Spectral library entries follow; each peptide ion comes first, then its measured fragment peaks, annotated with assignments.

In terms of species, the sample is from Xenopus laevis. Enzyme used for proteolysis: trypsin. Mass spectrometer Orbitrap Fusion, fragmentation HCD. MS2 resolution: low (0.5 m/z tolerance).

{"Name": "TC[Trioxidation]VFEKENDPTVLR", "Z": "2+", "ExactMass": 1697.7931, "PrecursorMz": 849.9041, "peaks": [[120.2, 0.04], [129.0, 0.13], [165.1, 0.08], [175.1, 0.16, "y1"], [240.1, 0.11], [272.1, 0.48], [273.1, 0.09], [276.1, 0.06], [277.1, 0.08], [288.2, 0.15, "y2"], [352.1, 0.13, "b3"], [353.1, 0.02, "b3 iso1"], [369.1, 0.02, "y3-18"], [372.1, 0.02], [387.2, 0.08, "y3"], [391.1, 0.04], [471.2, 0.07], [474.1, 0.03], [487.2, 0.06], [488.3, 0.05], [492.2, 0.03], [499.2, 0.03, "b4"], [527.4, 0.04], [536.4, 0.46, "y9(2+)"], [552.8, 0.03], [585.3, 0.82, "y5"], [586.3, 0.23, "y5 iso1"], [591.9, 0.15, "y10-18(2+)"], [600.9, 0.30, "y10(2+)"], [648.2, 0.04], [656.4, 0.11], [665.6, 0.12], [674.4, 1.00, "y11(2+)"], [675.4, 0.10], [700.3, 0.09, "y6"], [724.0, 0.45, "y12(2+)"], [729.3, 0.17], [730.2, 0.09], [763.3, 0.14, "b13(2+)"], [799.7, 0.07], [809.1, 0.08], [814.3, 0.21, "y7"], [815.3, 0.08, "y7 iso1"], [844.2, 0.04], [925.3, 0.04, "y8-18"], [926.4, 0.02], [943.4, 0.39, "y8"], [944.4, 0.15, "y8 iso1"], [945.4, 0.04], [1054.4, 0.03, "y9-17"], [1059.3, 0.06], [1060.4, 0.03], [1071.5, 0.25, "y9"], [1072.5, 0.17, "y9 iso1"], [1097.7, 0.03], [1173.6, 0.02], [1183.5, 0.02], [1189.6, 0.02], [1200.5, 0.09, "y10"], [1201.6, 0.06, "y10 iso1"], [1206.5, 0.02], [1347.6, 0.03, "y11"], [1422.6, 0.03], [1423.5, 0.03]]}
Estimated probability: 0.90

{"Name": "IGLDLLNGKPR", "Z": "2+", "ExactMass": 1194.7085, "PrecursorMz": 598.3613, "peaks": [[129.1, 1.00], [130.1, 0.59], [136.0, 0.61], [171.0, 0.50, "b2"], [175.0, 0.46, "y1"], [191.1, 0.48], [219.0, 0.46], [243.1, 0.30], [244.2, 0.42], [261.1, 0.43], [262.1, 0.30], [272.1, 0.40, "y2"], [342.1, 0.20], [346.3, 0.23], [388.9, 0.19], [390.1, 0.23], [395.0, 0.28], [399.1, 0.48, "b4"], [400.0, 0.25], [429.1, 0.36], [456.2, 0.25], [457.0, 0.27, "y4 or y8(2+)"], [463.4, 0.27], [470.4, 0.29], [513.4, 0.44, "y9(2+)"], [541.8, 0.59, "y10(2+)"], [546.2, 0.48], [553.4, 0.46], [571.3, 0.60, "y5"], [600.7, 0.28], [626.4, 0.27], [645.1, 0.50], [653.2, 0.61], [684.3, 0.50, "y6"], [685.1, 0.57], [716.1, 0.32], [758.2, 0.45], [759.3, 0.37], [765.8, 0.40], [797.4, 0.53, "y7"], [798.3, 0.37], [829.5, 0.88], [830.3, 0.53], [831.4, 0.24], [853.1, 0.49], [886.5, 0.53], [887.5, 0.21], [912.4, 0.37, "y8"], [913.4, 0.36], [920.5, 0.17], [972.3, 0.36], [976.5, 0.31], [985.4, 0.22], [1013.4, 0.12], [1031.2, 0.15], [1041.2, 0.12], [1082.5, 0.16, "y10"], [1083.5, 0.30], [1084.6, 0.12], [1108.3, 0.09], [1147.3, 0.10], [1149.6, 0.10], [1153.5, 0.07], [1169.5, 0.09]]}
Estimated probability: 0.99

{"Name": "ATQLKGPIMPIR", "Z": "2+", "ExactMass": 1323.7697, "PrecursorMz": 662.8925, "peaks": [[129.0, 0.48], [130.2, 0.09], [147.1, 0.08], [155.0, 0.12, "b2-18"], [175.1, 0.14, "y1"], [185.1, 0.07], [201.2, 0.07], [230.2, 0.06], [233.1, 0.06], [240.1, 0.07], [242.2, 0.15], [283.1, 0.32, "b3-18"], [301.0, 0.26, "b3"], [302.1, 0.08], [368.2, 0.07, "y3-17"], [385.2, 0.11, "y3"], [386.3, 0.10], [396.2, 0.08, "b4-18"], [401.1, 0.04], [414.1, 0.10, "b4"], [456.5, 0.16, "y8(2+)"], [462.0, 0.04], [467.8, 0.04], [487.8, 0.06], [516.2, 0.11, "y4"], [568.0, 0.15], [569.0, 0.05], [581.2, 0.05, "b6-18"], [582.2, 0.05], [599.3, 0.11, "b6"], [627.4, 0.08, "y11(2+)"], [645.2, 0.06], [654.1, 0.16, "parent-18(2+)"], [655.0, 0.06], [726.3, 0.31, "y6"], [727.3, 0.12, "y6 iso1"], [766.3, 0.04, "y7-17"], [783.3, 1.00, "y7"], [784.3, 0.54, "y7 iso1"], [785.3, 0.10], [822.4, 0.04], [828.4, 0.04], [835.0, 0.05], [865.7, 0.04], [891.6, 0.05], [893.4, 0.03], [911.4, 0.48, "y8"], [912.4, 0.25, "y8 iso1"], [913.5, 0.07], [921.5, 0.06], [929.0, 0.04], [952.5, 0.04], [1024.5, 0.18, "y9"], [1025.5, 0.15], [1045.0, 0.03], [1076.4, 0.02], [1097.5, 0.02], [1099.5, 0.02], [1107.4, 0.03], [1116.6, 0.03], [1117.6, 0.02], [1150.3, 0.02], [1152.4, 0.05], [1188.6, 0.02]]}
Estimated probability: 0.99